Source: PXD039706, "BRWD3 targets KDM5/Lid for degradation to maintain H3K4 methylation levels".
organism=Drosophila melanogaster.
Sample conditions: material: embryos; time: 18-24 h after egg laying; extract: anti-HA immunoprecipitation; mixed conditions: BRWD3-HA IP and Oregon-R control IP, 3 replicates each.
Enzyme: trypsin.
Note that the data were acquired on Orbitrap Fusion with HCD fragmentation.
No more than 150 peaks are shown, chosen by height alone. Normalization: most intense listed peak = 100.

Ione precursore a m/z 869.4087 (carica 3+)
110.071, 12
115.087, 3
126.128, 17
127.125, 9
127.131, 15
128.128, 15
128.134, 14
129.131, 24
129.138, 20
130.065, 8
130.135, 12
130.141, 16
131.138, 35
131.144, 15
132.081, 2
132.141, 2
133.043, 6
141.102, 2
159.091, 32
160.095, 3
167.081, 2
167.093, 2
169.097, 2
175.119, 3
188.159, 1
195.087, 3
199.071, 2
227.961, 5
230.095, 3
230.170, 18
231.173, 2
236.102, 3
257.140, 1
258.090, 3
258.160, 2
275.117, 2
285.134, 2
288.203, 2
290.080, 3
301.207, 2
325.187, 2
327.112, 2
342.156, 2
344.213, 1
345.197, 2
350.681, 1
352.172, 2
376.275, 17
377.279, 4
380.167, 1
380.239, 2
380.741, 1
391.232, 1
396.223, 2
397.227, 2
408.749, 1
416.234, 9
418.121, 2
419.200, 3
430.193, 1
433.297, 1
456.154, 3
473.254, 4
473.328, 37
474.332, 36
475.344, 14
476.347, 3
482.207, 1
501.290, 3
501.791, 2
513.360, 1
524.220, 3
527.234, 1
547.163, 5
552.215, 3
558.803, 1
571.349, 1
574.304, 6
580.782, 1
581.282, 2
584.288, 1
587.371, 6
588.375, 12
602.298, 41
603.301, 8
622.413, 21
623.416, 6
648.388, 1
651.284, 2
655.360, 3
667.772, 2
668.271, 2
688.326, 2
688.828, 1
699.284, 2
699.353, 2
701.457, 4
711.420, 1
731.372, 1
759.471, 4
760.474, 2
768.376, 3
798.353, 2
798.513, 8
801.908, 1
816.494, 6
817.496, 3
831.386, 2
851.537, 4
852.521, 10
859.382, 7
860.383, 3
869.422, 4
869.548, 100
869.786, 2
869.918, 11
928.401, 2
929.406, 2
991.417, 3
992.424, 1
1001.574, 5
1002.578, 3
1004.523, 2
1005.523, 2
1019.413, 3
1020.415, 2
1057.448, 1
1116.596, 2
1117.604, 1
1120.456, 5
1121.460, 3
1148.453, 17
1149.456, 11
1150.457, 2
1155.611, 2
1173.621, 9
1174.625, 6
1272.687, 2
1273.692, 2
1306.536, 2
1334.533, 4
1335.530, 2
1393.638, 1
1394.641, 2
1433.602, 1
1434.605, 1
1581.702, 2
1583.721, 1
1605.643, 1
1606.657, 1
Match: [+229.1629]-ADGEPC[+57.0215]C[+57.0215]EWVGDGGAGHFVK[+229.1629] [very strong, 99%]
Modified residues: a TMT 6/10/11-plex tag on the N-terminus, carbamidomethylation on C6, carbamidomethylation on C7 and a TMT 6/10/11-plex tag on K20 | Formula: C107[13C]8H170N28[15N]2O35S2 | Precursor error: -2.0 ppm | Bond coverage: 17 of 19 | Protein match: 6-phosphogluconate dehydrogenase, decarboxylating (Pgd, P41572) | Location: 165-184 | Taxon: Drosophila melanogaster | Precursor neutral mass: 2605.204 Da
Labelled peaks: 376.275 y1, 475.344 y2, 622.413 y3, 759.471 y4, 380.239 y4^2, 816.494 y5, 408.749 y5^2, 1001.574 y8, 501.290 y8^2, 1116.596 y9, 558.803 y9^2, 1173.621 y10, 1272.687 y11, 301.207 b1, 416.234 b2, 473.254 b3, 602.298 b4, 699.353 b5, 859.382 b6, 1019.413 b7, 1148.453 b8, 1334.533 b9, 1433.602 b10, 1605.643 b12, 1155.611 y10-H2O, 584.288 b4-H2O, 1057.448 b18-H2O^2, 574.304 a4, 831.386 a6, 991.417 a7, 1120.456 a8, 1306.536 a9, 167.093 internal GH-CO, 195.087 internal GH, 230.095 internal PC[+57.0215]-CO, 257.140 internal HF-CO, 258.090 internal PC[+57.0215], 285.134 internal HF, 290.080 internal C[+57.0215]E, 342.156 internal GHF, 418.121 internal PC[+57.0215]C[+57.0215], 547.163 internal EPC[+57.0215]C[+57.0215], 110.071 imm H, 133.043 imm C(cam), 159.091 imm W, 230.170 intact tag, 126.128 tag reporter, 127.125 tag reporter, 127.131 tag reporter, 128.128 tag reporter, 128.134 tag reporter, 129.131 tag reporter, 129.138 tag reporter, 130.135 tag reporter, 130.141 tag reporter, 131.138 tag reporter, 131.144 tag reporter, 132.141 tag reporter iso1, 160.095 imm W iso1, 231.173 intact tag iso1, 377.279 y1 iso1, 380.741 y4^2 iso1, 476.347 y2 iso1, 501.791 y8^2 iso1, 603.301 b4 iso1, 623.416 y3 iso1, 760.474 y4 iso1, 817.496 y5 iso1, 860.383 b6 iso1, 992.424 a7 iso1, 1002.578 y8 iso1, 1020.415 b7 iso1, 1117.604 y9 iso1, 1121.460 a8 iso1, 1149.456 b8 iso1, 1150.457 b8 iso2, 1174.625 y10 iso1, 1273.692 y11 iso1, 1335.530 b9 iso1, 1434.605 b10 iso1, 1606.657 b12 iso1